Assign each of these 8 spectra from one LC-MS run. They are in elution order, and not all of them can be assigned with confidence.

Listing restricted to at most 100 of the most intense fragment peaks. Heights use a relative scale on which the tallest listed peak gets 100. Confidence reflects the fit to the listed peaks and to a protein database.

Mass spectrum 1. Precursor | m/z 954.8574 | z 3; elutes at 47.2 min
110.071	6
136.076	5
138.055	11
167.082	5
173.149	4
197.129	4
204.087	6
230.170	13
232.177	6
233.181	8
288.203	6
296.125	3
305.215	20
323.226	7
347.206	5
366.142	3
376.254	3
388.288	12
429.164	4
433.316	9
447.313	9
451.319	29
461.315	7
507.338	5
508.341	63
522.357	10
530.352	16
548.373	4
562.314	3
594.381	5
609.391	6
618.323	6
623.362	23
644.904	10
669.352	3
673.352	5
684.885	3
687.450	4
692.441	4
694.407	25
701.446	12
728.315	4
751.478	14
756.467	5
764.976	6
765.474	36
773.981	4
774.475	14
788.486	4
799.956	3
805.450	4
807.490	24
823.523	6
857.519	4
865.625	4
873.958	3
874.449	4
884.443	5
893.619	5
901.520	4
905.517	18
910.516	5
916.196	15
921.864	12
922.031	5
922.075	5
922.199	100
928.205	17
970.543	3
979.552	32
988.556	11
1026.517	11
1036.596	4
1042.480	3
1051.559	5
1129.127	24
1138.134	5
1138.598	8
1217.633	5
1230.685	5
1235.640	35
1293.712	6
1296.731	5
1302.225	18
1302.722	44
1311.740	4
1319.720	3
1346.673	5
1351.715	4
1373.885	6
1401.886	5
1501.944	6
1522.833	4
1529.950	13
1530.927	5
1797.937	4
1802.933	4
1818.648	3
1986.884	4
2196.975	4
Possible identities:
#1 [TMTpro]-RK[TMTpro]PS[Phospho]QTLQPSEDLADGK[TMTpro] - 99%
Modified residues: a TMTpro tag on the N-terminus, a TMTpro tag on K2, phosphorylation on S4 and a TMTpro tag on K17
Peak annotations:
305.215	whole tag
429.164	PSED internal
433.316	a1
447.313	b2^2
451.319	y1
461.315	b1
508.341	y2
530.352	b4-98^2
594.381	b5-98^2
618.323	y9^2
623.362	y3
644.904	b6-98^2
673.352	y10-18^2
684.885	b6-18^2
694.407	y4
701.446	b7-98^2
765.474	b8-98^2
805.450	b8-18^2
807.490	y5
857.519	b10-98^2
865.625	a2
893.619	b2
922.031	b11-98^2
922.199	precursor-98^3
979.552	b12-98^2
1051.559	y7
1129.127	b15-98^2
1138.598	y8
1217.633	y9-18
1235.640	y9
1346.673	y10-17
1401.886	b7-98
1529.950	b8-98

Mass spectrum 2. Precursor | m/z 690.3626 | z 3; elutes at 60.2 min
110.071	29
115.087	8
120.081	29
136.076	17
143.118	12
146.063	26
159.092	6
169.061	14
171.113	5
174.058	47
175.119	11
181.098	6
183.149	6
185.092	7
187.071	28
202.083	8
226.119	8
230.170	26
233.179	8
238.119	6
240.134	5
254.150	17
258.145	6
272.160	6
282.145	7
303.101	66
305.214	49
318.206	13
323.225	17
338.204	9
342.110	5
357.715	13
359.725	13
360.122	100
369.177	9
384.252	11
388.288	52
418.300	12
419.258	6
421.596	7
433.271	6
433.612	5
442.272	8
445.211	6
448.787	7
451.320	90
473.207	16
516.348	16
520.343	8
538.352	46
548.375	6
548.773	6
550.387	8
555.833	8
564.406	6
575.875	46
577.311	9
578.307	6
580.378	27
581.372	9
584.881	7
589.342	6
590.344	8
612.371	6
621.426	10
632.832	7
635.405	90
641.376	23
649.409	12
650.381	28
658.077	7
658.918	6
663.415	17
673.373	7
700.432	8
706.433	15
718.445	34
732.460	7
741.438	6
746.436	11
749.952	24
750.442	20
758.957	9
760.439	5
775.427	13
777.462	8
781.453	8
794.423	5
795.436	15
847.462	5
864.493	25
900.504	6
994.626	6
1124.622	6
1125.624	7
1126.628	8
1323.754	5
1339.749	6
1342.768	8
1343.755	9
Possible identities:
#1 [Acetyl]-MEGISNFK[TMTpro]T[Phospho]PSK[TMTpro] - 99%
Modified residues: acetylation on the N-terminus, a TMTpro tag on K8, phosphorylation on T9 and a TMTpro tag on K12
Peak annotations:
120.081	imm F
143.118	GI-28 internal
146.063	a1
169.061	EG-18 internal
171.113	GI internal
174.058	b1
185.092	PS internal
187.071	EG internal
202.083	SN internal
240.134	GIS-18 internal
258.145	GIS internal
303.101	b2
305.214	whole tag
318.206	y3^2
342.110	b3-18
359.725	y4-98^2
360.122	b3
445.211	a4
451.320	y1
473.207	b4
520.343	y2-18
538.352	y2
575.875	y5-98^2
580.378	FK[TMTpro] internal
635.405	y3
649.409	y6-98^2
706.433	y7-98^2
718.445	y4-98
749.952	y8-98^2
781.453	SNFK[TMTpro] internal

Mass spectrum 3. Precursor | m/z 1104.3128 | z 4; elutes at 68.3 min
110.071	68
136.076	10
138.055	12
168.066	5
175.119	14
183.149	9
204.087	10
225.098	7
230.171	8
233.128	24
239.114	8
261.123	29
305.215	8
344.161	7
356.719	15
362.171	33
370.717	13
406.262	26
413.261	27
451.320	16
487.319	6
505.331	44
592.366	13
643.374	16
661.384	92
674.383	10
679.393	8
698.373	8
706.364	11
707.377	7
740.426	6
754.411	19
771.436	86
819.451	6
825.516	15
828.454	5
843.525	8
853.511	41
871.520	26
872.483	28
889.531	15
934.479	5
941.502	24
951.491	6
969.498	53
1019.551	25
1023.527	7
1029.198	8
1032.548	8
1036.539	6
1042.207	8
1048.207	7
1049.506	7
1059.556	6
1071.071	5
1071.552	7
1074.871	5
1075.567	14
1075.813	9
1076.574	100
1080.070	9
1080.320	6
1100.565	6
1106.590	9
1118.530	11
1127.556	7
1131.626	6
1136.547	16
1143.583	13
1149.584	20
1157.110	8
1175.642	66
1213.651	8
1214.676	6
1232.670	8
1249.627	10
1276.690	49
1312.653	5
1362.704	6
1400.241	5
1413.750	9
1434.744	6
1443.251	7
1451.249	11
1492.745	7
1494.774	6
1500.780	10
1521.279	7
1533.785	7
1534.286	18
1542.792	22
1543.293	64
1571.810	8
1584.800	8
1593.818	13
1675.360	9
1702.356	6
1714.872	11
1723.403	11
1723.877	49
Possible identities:
#1 [TMTpro]-TVSS[Phospho]PIPYTPSPSSSRPISPGLSYASHTVGFTPPTSLTR - 95%
Modified residues: a TMTpro tag on the N-terminus and phosphorylation on S4
Peak annotations:
110.071	imm H
136.076	imm Y
175.119	y1
225.098	SH internal
233.128	PY-28 internal
239.114	HT internal
261.123	PY internal
305.215	whole tag
344.161	PYT-18 internal
362.171	PYT internal
406.262	b1
487.319	b2-18
505.331	b2
592.366	b3
661.384	b4-98
674.383	y6
698.373	y13-18^2
707.377	y13^2
754.411	y7-17
771.436	y7
871.520	b6-98
872.483	y8
941.502	a6
951.491	b6-18
969.498	b6
1019.551	y9
1059.556	y10-17
1076.574	y10
1175.642	y11
1276.690	y12
1312.653	b9-18
1413.750	y13
1492.745	b26-17^2
1500.780	y14
1533.785	y30-18^2
1534.286	y30-17^2
1542.792	y30^2
1543.293	y30^2 13C
1571.810	y15
1584.800	y31-17^2
1714.872	y33-17^2

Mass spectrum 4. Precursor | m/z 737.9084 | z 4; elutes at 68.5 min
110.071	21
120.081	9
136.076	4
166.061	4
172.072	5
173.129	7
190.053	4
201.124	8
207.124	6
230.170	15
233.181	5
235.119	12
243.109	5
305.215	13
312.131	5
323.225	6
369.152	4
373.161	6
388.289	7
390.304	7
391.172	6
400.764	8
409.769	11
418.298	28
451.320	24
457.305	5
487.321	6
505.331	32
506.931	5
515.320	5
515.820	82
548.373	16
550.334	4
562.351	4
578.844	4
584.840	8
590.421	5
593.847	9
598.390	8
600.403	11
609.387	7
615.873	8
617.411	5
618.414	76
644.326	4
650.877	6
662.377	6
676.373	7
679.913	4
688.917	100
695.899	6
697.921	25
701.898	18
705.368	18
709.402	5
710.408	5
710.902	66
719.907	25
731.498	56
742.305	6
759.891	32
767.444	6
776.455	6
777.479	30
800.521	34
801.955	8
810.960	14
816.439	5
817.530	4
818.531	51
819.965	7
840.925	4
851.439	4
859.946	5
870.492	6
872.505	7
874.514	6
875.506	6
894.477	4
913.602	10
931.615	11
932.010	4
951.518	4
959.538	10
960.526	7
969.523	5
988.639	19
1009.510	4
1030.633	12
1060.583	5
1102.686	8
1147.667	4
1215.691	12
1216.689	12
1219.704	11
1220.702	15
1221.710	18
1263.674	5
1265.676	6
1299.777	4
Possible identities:
#1 [TMTpro]-LSLLSLGNQSLPHSS[Phospho]PRPASAK[TMTpro] - 98%
Modified residues: a TMTpro tag on the N-terminus, phosphorylation on S15 and a TMTpro tag on K22
Peak annotations:
110.071	imm H
172.072	GN internal
173.129	SL-28 internal
201.124	SL internal
207.124	PH-28 internal
235.119	PH internal
243.109	NQ internal
305.215	whole tag
390.304	a1
418.298	b1
451.320	y1
487.321	b2-18
505.331	b2
506.931	y11^3
515.820	y7^2
550.334	y8-98^2
590.421	a3
593.847	y9-98^2
600.403	b3-18
609.387	y3
618.414	b3
662.377	y10-98^2
710.902	y11-98^2
731.498	b4
742.305	PHSS[Phospho]PR internal
759.891	y11^2
767.444	y12-98^2
777.479	y5
800.521	b5-18
810.960	y13-98^2
816.439	y12^2
818.531	b5
851.439	y13-17^2
859.946	y13^2
913.602	b6-18
931.615	b6
932.010	y15-98^2
959.538	b16-98^2
960.526	y16-98^2
988.639	b7
1009.510	y16^2
1030.633	y7
1060.583	y18-98^2
1102.686	b8

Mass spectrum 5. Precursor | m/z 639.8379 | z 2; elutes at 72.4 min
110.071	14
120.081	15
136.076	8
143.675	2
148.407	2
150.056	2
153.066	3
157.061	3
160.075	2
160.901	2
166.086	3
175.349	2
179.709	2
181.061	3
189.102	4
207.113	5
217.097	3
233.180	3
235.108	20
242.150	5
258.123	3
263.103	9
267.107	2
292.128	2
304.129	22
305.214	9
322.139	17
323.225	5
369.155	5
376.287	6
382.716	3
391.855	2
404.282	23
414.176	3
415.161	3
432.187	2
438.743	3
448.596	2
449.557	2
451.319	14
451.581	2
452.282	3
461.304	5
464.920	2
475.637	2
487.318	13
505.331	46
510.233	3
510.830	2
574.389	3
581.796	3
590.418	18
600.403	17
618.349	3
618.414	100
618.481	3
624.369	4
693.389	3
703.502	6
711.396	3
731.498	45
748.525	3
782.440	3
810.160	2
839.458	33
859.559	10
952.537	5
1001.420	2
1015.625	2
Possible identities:
#1 [TMTpro]-VTLLQSS[Phospho]F - 75%
#2 [TMTpro]-VTLLQS[Phospho]SF - 25%
Localization is not certain.
Peak annotations for the leading candidate:
120.081	imm F
166.086	y1
235.108	y2-98
242.150	LQ internal
305.214	whole tag
322.139	y3-98
376.287	a1
404.282	b1
487.318	b2-18
505.331	b2
590.418	a3
600.403	b3-18
618.414	b3
703.502	a4
731.498	b4
859.559	b5

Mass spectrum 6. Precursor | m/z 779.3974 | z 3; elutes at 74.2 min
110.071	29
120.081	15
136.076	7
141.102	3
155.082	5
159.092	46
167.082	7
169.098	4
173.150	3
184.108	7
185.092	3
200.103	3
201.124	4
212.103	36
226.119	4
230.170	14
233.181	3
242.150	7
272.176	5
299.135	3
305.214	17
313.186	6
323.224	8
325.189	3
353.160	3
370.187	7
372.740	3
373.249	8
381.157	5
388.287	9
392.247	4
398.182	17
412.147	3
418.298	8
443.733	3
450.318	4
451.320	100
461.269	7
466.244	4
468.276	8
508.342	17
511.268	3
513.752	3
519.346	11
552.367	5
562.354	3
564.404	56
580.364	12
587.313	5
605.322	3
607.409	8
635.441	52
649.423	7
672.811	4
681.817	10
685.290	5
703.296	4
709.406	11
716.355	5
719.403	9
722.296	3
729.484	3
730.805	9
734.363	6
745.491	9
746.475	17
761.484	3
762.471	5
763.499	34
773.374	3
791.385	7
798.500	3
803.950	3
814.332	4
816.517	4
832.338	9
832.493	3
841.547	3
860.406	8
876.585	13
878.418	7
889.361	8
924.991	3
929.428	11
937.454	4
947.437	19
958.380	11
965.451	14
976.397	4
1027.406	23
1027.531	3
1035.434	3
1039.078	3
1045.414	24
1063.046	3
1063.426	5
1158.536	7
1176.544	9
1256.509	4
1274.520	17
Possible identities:
#1 [TMTpro]-SS[Phospho]GSEGSSPNWLQALK[TMTpro] - 95%
Modified residues: a TMTpro tag on the N-terminus, phosphorylation on S2 and a TMTpro tag on K16
Peak annotations:
159.092	imm W
167.082	SP-18 internal
184.108	PN-28 internal
185.092	SP internal
200.103	QA internal
212.103	PN internal
242.150	LQ internal
299.135	SPN internal
305.214	whole tag
313.186	LQA internal
392.247	b1
398.182	PNW internal
451.320	y1
461.269	b2-98
511.268	PNWL internal
564.404	y2
605.322	b4-98
635.441	y3
685.290	b4-18
703.296	b4
734.363	b5-98
745.491	y4-18
746.475	y4-17
763.499	y4
791.385	b6-98
814.332	b5-18
832.338	b5
876.585	y5
878.418	b7-98
889.361	b6
958.380	b7-18
965.451	b8-98
976.397	b7
1035.434	a8
1045.414	b8-18
1063.426	b8
1176.544	b10-98
1256.509	b10-18
1274.520	b10

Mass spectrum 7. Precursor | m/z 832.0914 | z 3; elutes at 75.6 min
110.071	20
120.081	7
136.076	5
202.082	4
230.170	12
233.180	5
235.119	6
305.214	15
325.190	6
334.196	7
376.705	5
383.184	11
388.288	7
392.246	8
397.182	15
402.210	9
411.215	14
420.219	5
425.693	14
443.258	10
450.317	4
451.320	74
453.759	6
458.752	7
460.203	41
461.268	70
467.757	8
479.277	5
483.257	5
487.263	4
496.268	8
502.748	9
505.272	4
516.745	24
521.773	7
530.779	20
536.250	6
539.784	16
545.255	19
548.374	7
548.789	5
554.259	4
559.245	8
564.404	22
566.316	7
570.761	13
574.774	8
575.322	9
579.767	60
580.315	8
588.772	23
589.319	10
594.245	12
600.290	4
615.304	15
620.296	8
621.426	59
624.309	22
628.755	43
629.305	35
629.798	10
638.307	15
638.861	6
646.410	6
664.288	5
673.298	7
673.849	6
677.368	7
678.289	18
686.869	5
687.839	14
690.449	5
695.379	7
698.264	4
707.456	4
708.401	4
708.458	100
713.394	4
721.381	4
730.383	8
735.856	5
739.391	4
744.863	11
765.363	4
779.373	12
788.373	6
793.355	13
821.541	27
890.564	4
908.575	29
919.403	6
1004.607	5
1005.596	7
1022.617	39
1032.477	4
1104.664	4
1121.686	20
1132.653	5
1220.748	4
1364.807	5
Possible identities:
#1 [TMTpro]-SS[Phospho]PHGS[Phospho]LGSVVNSLSGLK[TMTpro] - 95%
Modified residues: a TMTpro tag on the N-terminus, phosphorylation on S2, phosphorylation on S6 and a TMTpro tag on K18
Peak annotations:
110.071	imm H
202.082	NS internal
235.119	PH internal
305.214	whole tag
376.705	b5-98^2
392.246	b1
397.182	b4^2
425.693	b5^2
451.320	y1
460.203	b6-98^2
461.268	b2-98
516.745	b7-98^2
545.255	b8-98^2
559.245	b2
564.404	y2
588.772	b9-98^2
594.245	b8^2
621.426	y3
628.755	b9-18^2
638.307	b10-98^2
678.289	b10-18^2
687.839	b11-98^2
690.449	y4-18
695.379	b4-98
708.458	y4
744.863	b12-98^2
765.363	a4
788.373	b13-98^2
793.355	b4
821.541	y5
890.564	y6-18
908.575	y6
919.403	b6-98
1004.607	y7-18
1005.596	y7-17
1022.617	y7
1032.477	b7-98
1104.664	y8-17
1121.686	y8
1220.748	y9
1364.807	y11

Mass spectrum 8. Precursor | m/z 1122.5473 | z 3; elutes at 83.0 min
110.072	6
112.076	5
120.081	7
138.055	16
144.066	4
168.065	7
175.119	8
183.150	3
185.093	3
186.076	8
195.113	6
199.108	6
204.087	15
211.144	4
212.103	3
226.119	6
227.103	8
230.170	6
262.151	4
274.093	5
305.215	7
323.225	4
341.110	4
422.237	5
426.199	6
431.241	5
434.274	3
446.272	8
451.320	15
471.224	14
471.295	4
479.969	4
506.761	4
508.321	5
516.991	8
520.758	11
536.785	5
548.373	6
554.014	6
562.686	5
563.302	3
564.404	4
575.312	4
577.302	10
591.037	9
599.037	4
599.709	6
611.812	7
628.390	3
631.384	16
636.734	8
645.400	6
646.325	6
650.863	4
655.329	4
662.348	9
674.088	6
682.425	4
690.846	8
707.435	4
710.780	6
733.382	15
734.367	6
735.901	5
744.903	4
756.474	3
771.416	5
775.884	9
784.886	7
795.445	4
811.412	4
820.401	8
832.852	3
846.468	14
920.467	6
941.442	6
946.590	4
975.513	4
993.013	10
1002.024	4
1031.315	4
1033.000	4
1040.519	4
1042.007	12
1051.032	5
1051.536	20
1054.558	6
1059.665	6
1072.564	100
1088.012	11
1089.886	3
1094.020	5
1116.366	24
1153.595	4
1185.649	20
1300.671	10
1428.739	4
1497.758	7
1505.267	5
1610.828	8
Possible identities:
#1 [TMTpro]-TRS[Phospho]PDVIS[Phospho]SASTALSQDIPEIASEALSR - 80%
#2 [TMTpro]-T[Phospho]RSPDVIS[Phospho]SASTALSQDIPEIASEALSR - 10%
#3 [TMTpro]-TRS[Phospho]PDVISS[Phospho]ASTALSQDIPEIASEALSR - 5%
Localization is not certain.
Peak annotations for the leading candidate:
175.119	y1
183.150	IP-28 internal
199.108	PE-28 internal
211.144	IP internal
227.103	PE internal
262.151	y2
305.215	whole tag
422.237	b5-98^2
446.272	y4
471.224	b5^2
520.758	b6^2
536.785	y10^2
575.312	y5
577.302	b7^2
611.812	b8-98^2
631.384	b3-98
655.329	b9-98^2
662.348	y6
690.846	b10-98^2
733.382	y7
734.367	b11-98^2
784.886	b12-98^2
820.401	b13-98^2
846.468	y8
920.467	b15-98^2
941.442	b5
975.513	y9
1040.519	b6
1042.007	b17-98^2
1054.558	y10-18
1072.564	y10
1089.886	precursor-98^3
1153.595	b7
1185.649	y11
1300.671	y12
1428.739	y13
1497.758	y14-18
1610.828	y15-18

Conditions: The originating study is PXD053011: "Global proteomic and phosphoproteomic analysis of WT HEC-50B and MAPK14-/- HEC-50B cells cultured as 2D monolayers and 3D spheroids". The sample comes from Homo sapiens. The sample: strain: HEC-50B; material: cells; time: 12 days culture; extract: phosphopeptides (Fe-NTA enrichment); mixed conditions: wild type and MAPK14 knockout, 2D monolayer and 3D spheroid; fraction: 2. The digestion used trypsin. Fragmentation: HCD; instrument: Orbitrap Exploris 480.